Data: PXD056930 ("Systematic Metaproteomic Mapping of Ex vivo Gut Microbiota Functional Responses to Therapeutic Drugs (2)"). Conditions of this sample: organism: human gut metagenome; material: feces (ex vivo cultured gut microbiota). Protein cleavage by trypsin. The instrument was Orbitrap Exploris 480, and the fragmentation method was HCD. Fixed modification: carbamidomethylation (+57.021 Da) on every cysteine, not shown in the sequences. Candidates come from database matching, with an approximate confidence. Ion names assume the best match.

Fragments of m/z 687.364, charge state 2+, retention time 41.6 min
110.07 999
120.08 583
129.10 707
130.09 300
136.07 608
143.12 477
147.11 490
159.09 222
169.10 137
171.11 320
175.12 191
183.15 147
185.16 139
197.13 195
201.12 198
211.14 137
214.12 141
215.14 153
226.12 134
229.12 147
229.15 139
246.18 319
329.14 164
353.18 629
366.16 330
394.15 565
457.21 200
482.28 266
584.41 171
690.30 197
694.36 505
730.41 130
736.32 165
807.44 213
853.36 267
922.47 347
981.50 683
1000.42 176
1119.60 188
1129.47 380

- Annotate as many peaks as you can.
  [(175.12, "y1 +R"), (482.28, "y4 +IGH"), (694.36, "y6 +PD"), (807.44, "y7 +L"), (922.47, "y8 +D"), (353.18, "b3 +(pyro)-QIQ"), (197.13, "a2"), (110.07, "imm. H")]

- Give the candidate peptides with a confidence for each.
  (pyro)-QIQVDLPDIGHR (prob. 0.99)

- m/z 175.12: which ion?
  At m/z 175.12: y1, corresponding to the last residue (R), charge 1+.